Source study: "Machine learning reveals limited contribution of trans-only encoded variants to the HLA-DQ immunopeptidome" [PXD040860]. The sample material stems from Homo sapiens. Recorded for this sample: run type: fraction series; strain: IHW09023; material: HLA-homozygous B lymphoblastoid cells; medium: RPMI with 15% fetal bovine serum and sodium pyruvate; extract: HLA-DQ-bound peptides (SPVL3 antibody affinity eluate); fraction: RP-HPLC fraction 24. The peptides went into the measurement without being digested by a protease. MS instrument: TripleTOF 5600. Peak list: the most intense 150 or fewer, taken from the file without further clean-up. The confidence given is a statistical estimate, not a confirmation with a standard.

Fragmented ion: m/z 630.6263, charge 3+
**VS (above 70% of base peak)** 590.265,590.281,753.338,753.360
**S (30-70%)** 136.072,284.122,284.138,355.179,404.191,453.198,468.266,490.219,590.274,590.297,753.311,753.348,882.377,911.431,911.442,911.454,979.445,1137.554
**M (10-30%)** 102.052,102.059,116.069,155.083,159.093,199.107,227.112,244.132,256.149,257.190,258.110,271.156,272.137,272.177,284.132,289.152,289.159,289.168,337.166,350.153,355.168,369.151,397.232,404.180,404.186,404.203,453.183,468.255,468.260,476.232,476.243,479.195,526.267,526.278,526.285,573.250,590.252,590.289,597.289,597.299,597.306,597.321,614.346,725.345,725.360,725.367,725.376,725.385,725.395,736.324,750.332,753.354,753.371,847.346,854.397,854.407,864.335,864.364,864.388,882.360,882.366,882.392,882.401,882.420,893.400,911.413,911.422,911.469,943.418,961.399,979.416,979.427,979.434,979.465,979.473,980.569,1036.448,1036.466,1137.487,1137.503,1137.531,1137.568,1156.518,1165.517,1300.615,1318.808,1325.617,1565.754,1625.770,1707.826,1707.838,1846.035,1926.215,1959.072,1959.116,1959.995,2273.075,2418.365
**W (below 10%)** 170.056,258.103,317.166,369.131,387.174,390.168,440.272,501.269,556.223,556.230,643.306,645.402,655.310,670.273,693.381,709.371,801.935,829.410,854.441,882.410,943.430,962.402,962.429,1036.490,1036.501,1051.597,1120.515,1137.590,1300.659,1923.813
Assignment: APWIEQEGPEYWDRN
Match confidence: 99%
Modified residues: none; Calculated mass: 1888.8380 Da; Bond coverage: 11 of 14; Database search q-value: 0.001; Organism: Homo sapiens; Measured neutral mass: 1888.857 Da; Order not fixed by the main ion series: A1-W3, R14-N15
Explained peaks: Imm-W (159.093), y2-H2O (271.156), y2-NH3 (272.137), int(EGP) (284.122), y2 (289.159), b3-H2O (337.166), b3 (355.179), y3-NH3 (387.174), int(PEY) (390.168), y3 (404.191), a4 (440.272), b4 (468.266), int(EYW) (479.195), y7^2+ (490.219), int(PWIE) (526.267), y4-NH3 (573.250), y4 (590.265), b5 (597.306), b6 (725.367), y5-NH3 (736.324), y5 (753.338), b7 (854.407), y6-H2O (864.364), y6 (882.377), b8-H2O (893.400), b8 (911.422), y7-H2O (961.399), y7-H2O isotope (962.402), y7-NH3 (962.429), y7 (979.427), y8 (1036.448), b10-NH3 (1120.515), b10 (1137.531), y9 (1165.517), b11 (1300.615)